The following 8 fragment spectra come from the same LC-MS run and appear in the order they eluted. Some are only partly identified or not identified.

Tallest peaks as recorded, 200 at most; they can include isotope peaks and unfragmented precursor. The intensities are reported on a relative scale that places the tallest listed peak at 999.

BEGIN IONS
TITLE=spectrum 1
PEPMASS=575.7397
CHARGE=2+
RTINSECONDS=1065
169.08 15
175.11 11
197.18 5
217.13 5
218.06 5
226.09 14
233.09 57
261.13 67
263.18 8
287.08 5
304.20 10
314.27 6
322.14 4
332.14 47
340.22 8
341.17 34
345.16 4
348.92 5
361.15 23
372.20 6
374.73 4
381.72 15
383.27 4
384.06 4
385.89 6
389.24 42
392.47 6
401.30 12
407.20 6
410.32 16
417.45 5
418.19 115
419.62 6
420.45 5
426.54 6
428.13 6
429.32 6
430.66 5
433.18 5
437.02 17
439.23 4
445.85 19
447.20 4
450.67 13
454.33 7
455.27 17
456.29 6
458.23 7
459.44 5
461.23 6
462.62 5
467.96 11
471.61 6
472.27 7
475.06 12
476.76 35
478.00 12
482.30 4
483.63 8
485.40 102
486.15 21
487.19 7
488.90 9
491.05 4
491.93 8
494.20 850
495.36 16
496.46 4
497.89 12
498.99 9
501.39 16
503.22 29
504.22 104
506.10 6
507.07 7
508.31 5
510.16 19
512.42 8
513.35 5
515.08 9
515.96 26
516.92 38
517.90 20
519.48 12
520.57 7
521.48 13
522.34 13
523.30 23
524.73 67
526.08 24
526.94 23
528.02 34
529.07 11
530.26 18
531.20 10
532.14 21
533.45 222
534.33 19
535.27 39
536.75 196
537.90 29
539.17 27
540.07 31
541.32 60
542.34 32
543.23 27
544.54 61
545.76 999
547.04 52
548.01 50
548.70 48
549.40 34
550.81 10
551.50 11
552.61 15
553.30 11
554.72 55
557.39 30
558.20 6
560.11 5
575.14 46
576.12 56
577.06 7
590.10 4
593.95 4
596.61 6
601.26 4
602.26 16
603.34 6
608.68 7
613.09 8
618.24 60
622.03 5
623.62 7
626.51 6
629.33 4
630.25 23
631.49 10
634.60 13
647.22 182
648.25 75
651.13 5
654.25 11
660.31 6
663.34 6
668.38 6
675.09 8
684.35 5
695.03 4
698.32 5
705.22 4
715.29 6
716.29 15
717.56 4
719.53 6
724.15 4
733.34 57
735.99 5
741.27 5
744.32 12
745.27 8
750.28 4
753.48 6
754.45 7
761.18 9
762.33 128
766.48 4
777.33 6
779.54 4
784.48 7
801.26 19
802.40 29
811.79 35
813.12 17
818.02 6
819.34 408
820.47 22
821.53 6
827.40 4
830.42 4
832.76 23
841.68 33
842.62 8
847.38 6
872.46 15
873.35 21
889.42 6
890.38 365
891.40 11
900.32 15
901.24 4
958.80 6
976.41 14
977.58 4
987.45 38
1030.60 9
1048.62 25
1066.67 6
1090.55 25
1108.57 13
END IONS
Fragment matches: 418.19 -> y3, 647.22 -> y5, 762.33 -> y6, 819.34 -> y7, 890.38 -> y8, 987.45 -> y9, 494.20 -> y9^2, 261.13 -> b2, 332.14 -> b3, 389.24 -> b4, 504.22 -> b5, 618.24 -> b6, 733.34 -> b7, 630.25 -> y5-NH3, 802.40 -> y7-NH3, 873.35 -> y8-NH3, 485.40 -> y9-H2O^2, 486.15 -> b5-H2O, 233.09 -> a2, 361.15 -> a4, 487.19 -> b5-H2O+i, 648.25 -> y5+i, 820.47 -> y7+i, 891.40 -> y8+i
Peptide matches:
- YPAGN[Deamidated]NDNER (60%)
- YPAGNN[Deamidated]DNER (35%)
The fragments leave the site open.

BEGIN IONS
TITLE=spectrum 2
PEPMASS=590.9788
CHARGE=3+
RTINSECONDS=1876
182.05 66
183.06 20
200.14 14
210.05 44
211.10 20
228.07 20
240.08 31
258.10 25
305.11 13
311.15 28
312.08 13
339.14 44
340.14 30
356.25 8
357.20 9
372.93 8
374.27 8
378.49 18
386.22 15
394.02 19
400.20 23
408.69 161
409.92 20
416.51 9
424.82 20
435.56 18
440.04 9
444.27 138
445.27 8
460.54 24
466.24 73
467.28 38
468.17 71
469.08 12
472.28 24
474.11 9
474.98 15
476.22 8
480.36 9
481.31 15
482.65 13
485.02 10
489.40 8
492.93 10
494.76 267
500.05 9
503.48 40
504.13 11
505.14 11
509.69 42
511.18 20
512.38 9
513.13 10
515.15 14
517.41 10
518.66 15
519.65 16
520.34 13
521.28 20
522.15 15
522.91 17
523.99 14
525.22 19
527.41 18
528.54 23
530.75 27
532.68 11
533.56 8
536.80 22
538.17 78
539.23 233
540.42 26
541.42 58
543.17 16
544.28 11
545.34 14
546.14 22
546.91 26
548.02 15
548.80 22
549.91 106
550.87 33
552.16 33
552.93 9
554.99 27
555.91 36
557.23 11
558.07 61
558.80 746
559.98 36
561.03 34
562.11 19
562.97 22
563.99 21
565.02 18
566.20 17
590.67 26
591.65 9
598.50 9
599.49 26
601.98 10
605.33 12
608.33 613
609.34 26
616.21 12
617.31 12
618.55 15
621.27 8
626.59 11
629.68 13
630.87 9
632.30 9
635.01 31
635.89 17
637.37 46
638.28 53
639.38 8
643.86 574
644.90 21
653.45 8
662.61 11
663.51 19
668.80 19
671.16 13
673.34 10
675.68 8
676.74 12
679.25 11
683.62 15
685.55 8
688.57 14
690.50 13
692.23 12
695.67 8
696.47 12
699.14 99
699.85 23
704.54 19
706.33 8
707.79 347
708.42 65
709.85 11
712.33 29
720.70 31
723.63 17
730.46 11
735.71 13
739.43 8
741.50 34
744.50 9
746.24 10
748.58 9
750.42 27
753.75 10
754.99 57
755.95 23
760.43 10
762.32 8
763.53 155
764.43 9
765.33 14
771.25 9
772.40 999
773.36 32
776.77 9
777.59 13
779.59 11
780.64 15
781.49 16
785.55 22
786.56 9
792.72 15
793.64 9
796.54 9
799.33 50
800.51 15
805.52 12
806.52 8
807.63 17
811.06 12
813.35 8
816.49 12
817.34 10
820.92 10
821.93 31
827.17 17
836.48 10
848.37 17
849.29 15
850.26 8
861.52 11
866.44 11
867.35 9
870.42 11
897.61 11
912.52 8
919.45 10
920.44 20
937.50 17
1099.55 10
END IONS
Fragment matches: -
Peptide matches: no reliable match

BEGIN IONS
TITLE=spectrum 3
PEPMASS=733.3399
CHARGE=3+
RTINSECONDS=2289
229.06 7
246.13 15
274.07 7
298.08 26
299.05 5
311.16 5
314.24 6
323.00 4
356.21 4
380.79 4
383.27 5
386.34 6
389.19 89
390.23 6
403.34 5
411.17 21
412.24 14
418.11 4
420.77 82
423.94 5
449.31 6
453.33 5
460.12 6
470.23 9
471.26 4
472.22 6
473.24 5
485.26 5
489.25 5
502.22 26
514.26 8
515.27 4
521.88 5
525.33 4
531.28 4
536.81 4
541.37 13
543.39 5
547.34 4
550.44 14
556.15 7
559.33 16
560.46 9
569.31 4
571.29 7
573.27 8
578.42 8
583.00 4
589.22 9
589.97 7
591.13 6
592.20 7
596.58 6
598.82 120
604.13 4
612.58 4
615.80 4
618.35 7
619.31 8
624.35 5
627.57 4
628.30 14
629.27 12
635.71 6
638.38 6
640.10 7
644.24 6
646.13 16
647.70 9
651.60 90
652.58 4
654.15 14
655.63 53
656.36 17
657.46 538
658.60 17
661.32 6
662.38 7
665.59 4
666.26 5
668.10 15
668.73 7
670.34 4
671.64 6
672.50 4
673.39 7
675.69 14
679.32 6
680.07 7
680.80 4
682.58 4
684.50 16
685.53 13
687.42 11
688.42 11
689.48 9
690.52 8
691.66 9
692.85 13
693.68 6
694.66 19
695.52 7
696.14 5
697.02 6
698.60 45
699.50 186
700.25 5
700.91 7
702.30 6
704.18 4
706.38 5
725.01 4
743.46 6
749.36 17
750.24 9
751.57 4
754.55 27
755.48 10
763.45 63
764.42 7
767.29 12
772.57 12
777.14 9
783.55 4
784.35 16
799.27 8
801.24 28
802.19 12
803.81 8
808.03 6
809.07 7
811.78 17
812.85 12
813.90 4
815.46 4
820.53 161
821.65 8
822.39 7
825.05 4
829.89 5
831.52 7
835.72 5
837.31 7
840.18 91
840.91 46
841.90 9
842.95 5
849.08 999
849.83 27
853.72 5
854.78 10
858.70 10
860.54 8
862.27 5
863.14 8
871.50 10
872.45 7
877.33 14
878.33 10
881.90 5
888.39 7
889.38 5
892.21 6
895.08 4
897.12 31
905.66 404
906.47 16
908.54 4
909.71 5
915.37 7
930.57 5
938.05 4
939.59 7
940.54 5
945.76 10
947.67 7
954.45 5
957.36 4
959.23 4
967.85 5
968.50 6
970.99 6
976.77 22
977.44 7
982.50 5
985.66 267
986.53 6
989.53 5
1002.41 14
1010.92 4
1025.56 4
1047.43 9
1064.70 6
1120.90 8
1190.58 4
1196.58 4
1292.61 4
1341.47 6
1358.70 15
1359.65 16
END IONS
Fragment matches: 420.77 -> y7^2, 598.82 -> y10^2, 655.63 -> y11^2, 699.50 -> y12^2, 763.45 -> y13^2, 820.53 -> y14^2, 849.08 -> y15^2, 905.66 -> y16^2, 985.66 -> y17^2, 657.46 -> y17^3, 389.19 -> b3, 502.22 -> b4, 801.24 -> b7, 754.55 -> y13-H2O^2, 840.18 -> y7 or y15-H2O^2, 390.23 -> b3+i, 802.19 -> b7+i
Peptide matches:
- DIC[Carbamidomethyl]IGNQSNPC[Carbamidomethyl]VPNNKN[Deamidated]PR (55%)
- DIC[Carbamidomethyl]IGNQSNPC[Carbamidomethyl]VPN[Deamidated]NKNPR (25%)
- DIC[Carbamidomethyl]IGNQSNPC[Carbamidomethyl]VPNN[Deamidated]KNPR (20%)
The fragments leave the site open.

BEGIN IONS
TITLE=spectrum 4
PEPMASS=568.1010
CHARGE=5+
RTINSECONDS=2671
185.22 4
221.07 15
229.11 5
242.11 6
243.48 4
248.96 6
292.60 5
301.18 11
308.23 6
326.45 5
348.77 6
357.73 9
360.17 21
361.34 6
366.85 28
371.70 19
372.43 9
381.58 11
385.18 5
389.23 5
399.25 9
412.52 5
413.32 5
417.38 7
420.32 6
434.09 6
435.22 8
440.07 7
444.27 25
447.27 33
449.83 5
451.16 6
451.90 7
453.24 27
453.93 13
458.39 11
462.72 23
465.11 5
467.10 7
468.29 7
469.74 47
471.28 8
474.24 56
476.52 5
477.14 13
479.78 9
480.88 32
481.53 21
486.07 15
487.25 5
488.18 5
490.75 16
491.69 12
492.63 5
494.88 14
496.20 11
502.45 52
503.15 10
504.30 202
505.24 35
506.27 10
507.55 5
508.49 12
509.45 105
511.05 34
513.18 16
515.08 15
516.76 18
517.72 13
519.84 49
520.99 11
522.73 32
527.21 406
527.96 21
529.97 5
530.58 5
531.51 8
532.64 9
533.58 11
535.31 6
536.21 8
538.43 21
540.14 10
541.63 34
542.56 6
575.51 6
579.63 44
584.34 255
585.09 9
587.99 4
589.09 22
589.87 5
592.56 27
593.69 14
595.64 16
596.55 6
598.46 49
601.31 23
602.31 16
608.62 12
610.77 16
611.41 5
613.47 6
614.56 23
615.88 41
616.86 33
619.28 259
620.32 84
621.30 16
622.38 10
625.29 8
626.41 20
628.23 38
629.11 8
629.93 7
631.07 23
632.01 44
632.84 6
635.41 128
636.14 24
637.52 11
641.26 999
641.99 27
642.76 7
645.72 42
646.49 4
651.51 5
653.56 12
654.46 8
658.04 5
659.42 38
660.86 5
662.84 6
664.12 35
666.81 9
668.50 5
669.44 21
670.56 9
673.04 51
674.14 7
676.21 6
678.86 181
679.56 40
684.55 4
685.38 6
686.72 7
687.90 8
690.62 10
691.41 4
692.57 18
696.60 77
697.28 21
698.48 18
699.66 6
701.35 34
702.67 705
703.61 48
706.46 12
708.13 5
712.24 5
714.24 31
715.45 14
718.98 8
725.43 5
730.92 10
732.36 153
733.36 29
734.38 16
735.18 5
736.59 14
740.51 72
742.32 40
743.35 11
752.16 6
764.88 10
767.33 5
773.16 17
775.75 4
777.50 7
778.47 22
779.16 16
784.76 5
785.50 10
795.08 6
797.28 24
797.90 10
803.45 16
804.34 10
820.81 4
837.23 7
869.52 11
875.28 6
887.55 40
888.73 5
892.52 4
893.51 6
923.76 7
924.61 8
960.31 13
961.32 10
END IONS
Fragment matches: 360.17 -> y3, 447.27 -> y4, 504.30 -> y5, 619.28 -> y6, 732.36 -> y7, 527.21 -> y10^2, 635.41 -> y12^2, 641.26 -> b16^3, 678.86 -> b17^3, 702.67 -> b18^3, 361.34 -> y3+i, 505.24 -> y5+i, 620.32 -> y6+i, 733.36 -> y7+i
Peptide matches:
- EEPELRPRPPRPLESHLAIN[Deamidated]GSANR (90%)
Formula: C121H198N40O39
Precursor mass error: -1.9 ppm
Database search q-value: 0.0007

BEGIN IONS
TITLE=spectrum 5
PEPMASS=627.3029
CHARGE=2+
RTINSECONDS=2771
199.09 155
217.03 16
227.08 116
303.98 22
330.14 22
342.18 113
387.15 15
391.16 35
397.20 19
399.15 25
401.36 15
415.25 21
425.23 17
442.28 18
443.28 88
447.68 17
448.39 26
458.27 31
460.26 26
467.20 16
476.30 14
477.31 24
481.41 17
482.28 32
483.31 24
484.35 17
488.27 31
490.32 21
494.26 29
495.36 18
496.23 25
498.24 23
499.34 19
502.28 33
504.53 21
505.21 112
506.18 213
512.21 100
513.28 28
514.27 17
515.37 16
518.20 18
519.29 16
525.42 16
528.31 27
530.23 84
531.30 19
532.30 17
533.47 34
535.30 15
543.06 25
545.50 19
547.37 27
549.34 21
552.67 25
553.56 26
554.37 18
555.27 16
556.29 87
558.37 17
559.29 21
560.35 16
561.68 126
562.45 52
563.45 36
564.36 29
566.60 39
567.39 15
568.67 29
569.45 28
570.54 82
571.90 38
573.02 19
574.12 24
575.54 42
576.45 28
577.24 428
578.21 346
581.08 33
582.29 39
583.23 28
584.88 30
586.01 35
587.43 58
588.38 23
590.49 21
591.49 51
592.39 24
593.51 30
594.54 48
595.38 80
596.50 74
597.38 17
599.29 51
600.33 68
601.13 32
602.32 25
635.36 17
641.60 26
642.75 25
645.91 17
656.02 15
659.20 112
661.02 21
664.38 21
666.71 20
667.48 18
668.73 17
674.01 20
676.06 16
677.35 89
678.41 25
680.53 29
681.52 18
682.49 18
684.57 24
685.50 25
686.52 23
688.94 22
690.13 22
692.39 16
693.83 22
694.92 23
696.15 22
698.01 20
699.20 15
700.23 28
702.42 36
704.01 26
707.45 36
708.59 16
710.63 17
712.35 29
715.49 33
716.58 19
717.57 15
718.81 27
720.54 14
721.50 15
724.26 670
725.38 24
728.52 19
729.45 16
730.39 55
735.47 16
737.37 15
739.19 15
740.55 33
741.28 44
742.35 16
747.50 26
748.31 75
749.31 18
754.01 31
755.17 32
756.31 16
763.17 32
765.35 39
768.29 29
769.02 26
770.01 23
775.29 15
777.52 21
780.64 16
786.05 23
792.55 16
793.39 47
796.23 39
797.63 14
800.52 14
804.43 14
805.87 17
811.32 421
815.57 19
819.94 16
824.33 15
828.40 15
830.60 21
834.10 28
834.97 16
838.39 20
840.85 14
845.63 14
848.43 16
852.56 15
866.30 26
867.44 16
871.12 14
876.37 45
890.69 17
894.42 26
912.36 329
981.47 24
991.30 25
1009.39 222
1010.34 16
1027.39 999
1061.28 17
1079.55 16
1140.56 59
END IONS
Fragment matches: 391.16 -> y3, 506.18 -> y4, 577.24 -> y5, 724.26 -> y6, 811.32 -> y7, 912.36 -> y8, 1027.39 -> y9, 1140.56 -> y10, 570.54 -> y10^2, 227.08 -> b2, 342.18 -> b3, 443.28 -> b4, 530.23 -> b5, 677.35 -> b6, 748.31 -> b7, 1009.39 -> y9-H2O, 505.21 -> y9-H2O^2, 561.68 -> y10-H2O^2, 512.21 -> b5-H2O, 659.20 -> b6-H2O, 730.39 -> b7-H2O, 199.09 -> a2, 415.25 -> a4, 513.28 -> b5-H2O+i, 531.30 -> b5+i, 678.41 -> b6+i, 725.38 -> y6+i, 749.31 -> b7+i
Peptide matches:
- LLDTSFAS[Formyl]SER (75%)
- LLDTSFASS[Formyl]ER (10%)
The fragments leave the site open.

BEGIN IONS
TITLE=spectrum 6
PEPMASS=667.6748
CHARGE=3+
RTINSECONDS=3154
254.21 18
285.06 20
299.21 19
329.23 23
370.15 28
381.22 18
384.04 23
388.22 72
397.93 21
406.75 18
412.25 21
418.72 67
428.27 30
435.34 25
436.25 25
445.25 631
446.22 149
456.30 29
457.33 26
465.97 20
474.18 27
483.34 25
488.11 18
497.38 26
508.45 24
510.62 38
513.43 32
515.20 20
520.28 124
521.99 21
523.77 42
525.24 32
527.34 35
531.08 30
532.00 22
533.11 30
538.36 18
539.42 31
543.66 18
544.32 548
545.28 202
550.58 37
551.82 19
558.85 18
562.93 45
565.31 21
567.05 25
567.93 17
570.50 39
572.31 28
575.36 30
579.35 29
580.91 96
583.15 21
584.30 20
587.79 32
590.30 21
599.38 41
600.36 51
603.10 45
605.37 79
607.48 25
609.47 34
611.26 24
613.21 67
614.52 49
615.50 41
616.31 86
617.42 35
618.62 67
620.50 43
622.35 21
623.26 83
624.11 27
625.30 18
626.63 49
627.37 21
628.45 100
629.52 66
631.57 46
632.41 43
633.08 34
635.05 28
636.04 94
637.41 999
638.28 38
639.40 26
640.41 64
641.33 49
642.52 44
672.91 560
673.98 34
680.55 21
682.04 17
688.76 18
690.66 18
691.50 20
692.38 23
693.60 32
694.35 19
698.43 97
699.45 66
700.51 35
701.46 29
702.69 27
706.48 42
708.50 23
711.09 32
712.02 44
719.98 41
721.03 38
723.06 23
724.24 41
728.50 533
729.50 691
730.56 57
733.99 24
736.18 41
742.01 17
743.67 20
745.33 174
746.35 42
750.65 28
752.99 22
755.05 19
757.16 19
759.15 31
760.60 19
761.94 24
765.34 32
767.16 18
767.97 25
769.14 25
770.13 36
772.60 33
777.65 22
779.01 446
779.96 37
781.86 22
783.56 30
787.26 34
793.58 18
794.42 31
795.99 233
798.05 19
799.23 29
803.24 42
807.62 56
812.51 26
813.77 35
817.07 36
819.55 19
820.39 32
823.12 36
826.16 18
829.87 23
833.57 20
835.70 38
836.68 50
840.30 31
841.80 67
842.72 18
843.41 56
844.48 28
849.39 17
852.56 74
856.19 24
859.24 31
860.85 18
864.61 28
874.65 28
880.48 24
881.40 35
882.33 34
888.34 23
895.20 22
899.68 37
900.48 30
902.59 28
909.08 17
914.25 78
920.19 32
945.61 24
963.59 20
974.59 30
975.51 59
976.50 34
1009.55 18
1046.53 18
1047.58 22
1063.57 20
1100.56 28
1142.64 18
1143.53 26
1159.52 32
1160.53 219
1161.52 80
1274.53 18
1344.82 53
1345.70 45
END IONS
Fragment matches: 388.22 -> y3, 445.25 -> y4, 544.32 -> y5, 728.50 -> y7, 474.18 -> b4, 616.31 -> b6, 745.33 -> b7, 975.51 -> b9, 1160.53 -> b11, 580.91 -> b11^2, 637.41 -> b12^2, 672.91 -> b13^2, 729.50 -> b14^2, 779.01 -> b15^2, 628.45 -> b12-H2O^2, 446.22 -> y4+i, 617.42 -> b6+i, 746.35 -> b7+i, 976.50 -> b9+i, 1161.52 -> b11+i
Peptide matches:
- VLNM[Oxidation]AAEN[Deamidated]DANIAIVGNVR (80%)
- VLN[Deamidated]M[Oxidation]AAENDANIAIVGNVR (10%)
The fragments leave the site open.

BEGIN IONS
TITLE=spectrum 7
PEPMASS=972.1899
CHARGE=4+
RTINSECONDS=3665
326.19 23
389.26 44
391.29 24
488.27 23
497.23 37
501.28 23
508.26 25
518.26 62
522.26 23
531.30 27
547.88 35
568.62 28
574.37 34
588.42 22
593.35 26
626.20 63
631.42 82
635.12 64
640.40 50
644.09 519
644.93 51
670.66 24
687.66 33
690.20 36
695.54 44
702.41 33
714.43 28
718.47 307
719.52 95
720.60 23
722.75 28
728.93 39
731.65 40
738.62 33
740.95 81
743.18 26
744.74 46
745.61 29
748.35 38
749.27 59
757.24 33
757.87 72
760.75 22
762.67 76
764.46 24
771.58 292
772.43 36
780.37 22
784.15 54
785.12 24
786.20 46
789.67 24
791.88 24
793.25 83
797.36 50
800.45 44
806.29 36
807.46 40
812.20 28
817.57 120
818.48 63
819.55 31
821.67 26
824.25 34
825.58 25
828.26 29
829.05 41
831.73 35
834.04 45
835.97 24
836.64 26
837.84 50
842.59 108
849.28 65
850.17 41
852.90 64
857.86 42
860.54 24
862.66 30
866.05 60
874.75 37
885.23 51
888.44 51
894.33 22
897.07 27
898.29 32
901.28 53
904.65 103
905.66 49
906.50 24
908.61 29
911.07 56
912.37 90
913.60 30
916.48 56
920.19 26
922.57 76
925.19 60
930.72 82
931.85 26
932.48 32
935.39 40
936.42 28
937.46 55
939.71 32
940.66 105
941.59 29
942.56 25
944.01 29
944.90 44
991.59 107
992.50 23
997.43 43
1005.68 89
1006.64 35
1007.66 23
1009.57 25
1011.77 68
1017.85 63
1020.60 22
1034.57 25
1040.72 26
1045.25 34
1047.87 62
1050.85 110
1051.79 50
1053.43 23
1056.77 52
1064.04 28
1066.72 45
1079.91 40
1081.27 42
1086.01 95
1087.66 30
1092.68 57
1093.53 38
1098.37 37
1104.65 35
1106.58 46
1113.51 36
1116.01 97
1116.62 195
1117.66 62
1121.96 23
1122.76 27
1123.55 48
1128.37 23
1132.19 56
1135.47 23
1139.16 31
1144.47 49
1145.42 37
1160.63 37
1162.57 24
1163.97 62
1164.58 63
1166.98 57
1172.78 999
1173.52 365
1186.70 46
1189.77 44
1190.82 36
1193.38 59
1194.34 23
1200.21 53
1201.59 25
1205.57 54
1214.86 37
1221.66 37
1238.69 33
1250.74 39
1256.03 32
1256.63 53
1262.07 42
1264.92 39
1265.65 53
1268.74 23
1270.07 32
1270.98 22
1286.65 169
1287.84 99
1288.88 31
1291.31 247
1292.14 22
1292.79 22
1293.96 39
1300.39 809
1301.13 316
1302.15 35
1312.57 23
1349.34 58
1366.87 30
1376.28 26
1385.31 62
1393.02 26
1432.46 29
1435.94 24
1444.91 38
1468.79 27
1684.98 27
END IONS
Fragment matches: 631.42 -> y5, 718.47 -> y6, 817.57 -> y7, 904.65 -> y8, 1005.68 -> y9, 1092.68 -> y10, 1189.77 -> y11, 1286.65 -> y12, 644.09 -> y12^2, 1444.91 -> y14, 771.58 -> y15^2, 749.27 -> b6, 806.29 -> b7, 935.39 -> b8, 1135.47 -> b10, 793.25 -> b15^2, 842.59 -> b16^2, 1116.01 -> b20^2, 1172.78 -> b21^2, 1300.39 -> b24^2, 1291.31 -> b24-H2O^2, 719.52 -> y6+i, 818.48 -> y7+i, 905.66 -> y8+i, 936.42 -> b8+i, 1006.64 -> y9+i, 1093.53 -> y10+i, 1190.82 -> y11+i, 1287.84 -> y12+i
Peptide matches:
- HHSEEEGEAESGFSAVC[Carbamidomethyl]EEEIPSAPPSTSVSLETLR selected as M+1 (99%)
Formula: C162H250N44O65S
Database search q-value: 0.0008

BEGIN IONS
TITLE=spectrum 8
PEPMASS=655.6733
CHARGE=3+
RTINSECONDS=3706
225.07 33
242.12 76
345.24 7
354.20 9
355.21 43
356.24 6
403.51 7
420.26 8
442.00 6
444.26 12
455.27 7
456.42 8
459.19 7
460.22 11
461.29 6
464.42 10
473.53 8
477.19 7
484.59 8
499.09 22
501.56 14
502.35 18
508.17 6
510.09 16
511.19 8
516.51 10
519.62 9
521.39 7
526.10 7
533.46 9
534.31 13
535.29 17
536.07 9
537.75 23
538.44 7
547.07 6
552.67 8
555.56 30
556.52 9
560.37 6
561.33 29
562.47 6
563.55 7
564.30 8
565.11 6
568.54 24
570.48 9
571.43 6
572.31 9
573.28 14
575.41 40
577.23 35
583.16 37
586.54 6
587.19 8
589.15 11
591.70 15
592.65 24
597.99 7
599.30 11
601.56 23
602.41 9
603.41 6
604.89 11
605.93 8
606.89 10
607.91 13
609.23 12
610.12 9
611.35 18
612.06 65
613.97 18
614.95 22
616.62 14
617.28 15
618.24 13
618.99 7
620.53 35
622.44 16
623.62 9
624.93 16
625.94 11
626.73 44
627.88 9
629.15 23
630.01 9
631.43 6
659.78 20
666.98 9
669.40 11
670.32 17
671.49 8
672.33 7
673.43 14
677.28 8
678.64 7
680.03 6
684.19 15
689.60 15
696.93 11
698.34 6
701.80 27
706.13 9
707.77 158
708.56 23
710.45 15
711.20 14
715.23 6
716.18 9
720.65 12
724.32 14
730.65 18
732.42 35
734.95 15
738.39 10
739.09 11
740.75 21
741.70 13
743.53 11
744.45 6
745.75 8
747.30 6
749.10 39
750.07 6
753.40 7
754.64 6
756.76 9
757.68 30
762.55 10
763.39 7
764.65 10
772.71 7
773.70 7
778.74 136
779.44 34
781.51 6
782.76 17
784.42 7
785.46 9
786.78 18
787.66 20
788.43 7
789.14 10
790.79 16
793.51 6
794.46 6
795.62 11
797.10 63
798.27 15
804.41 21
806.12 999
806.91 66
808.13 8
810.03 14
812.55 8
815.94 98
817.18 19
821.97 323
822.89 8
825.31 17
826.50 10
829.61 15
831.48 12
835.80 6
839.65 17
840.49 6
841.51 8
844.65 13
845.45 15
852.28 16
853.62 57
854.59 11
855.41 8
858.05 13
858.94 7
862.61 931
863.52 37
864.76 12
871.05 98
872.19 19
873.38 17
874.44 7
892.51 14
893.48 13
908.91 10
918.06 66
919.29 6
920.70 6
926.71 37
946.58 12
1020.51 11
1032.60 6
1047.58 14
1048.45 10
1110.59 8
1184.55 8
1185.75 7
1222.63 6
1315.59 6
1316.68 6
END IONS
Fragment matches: 592.65 -> y10^2, 707.77 -> y12^2, 757.68 -> y13^2, 806.12 -> y14^2, 537.75 -> y14^3, 862.61 -> y15^2, 926.71 -> y16^2, 242.12 -> b2, 355.21 -> b3, 732.42 -> b13^2, 225.07 -> b2-NH3, 356.24 -> b3+i
Peptide matches:
- IQLPVVMHTEAEDVS[Formyl]LR (80%)

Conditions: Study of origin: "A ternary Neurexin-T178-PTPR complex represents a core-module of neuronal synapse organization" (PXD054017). The study's record names Mus musculus and Rattus norvegicus. The enzyme used for digestion was trypsin. Method used for fragmentation: CID. Fragment m/z values are accurate only to about 0.5.